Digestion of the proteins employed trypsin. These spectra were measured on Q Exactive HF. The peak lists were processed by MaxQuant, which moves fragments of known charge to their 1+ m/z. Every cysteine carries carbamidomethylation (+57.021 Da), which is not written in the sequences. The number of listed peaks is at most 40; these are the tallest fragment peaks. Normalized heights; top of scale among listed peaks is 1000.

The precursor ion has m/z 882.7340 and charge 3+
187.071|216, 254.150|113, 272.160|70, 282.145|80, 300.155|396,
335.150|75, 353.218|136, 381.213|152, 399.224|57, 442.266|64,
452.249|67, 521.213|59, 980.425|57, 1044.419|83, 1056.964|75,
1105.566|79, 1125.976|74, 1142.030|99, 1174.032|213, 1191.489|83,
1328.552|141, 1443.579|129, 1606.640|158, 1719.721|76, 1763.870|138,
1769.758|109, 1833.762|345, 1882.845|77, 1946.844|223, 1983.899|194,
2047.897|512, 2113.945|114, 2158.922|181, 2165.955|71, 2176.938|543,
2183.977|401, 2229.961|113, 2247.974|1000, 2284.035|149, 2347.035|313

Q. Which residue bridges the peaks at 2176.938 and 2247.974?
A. The residue mass of alanine (A) is 71.037, which matches the gap of 71.036.

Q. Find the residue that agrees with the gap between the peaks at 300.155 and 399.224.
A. The gap amounts to 99.069; the matching residue is valine (V) at residue mass 99.068.

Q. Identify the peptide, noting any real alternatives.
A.
- EGIVAETINLYDHFFM(ox)QTGECR (confident, 99%)

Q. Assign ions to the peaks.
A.
187.071  b2
272.160  a3
282.145  b3-H2O
300.155  b3
335.150  y2
381.213  b4-H2O
399.224  b4
442.266  TINL internal
452.249  b5-H2O
521.213  y4
980.425  y8-CH4SO
1044.419  y8
1142.030  y19-CH4SO^2
1174.032  y19^2
1191.489  y9
1328.552  y10
1443.579  y11
1606.640  y12
1719.721  y13
1769.758  y14-CH4SO
1833.762  y14
1882.845  y15-CH4SO
1946.844  y15
1983.899  y16-CH4SO
2047.897  y16
2158.922  y17-H2O
2176.938  y17
2183.977  y18-CH4SO
2229.961  y18-H2O
2247.974  y18
2347.035  y19

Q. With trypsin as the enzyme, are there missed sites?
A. No, none.

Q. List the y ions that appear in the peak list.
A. y2, y4, y8, y9, y10, y11, y12, y13, y14, y15, y16, y17, y18 and y19.

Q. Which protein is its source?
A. Histone acetyltransferase HAC1 (HAC1, Q9C5X9), residues 1290 to 1311; it is shared, with other genes numbering 3.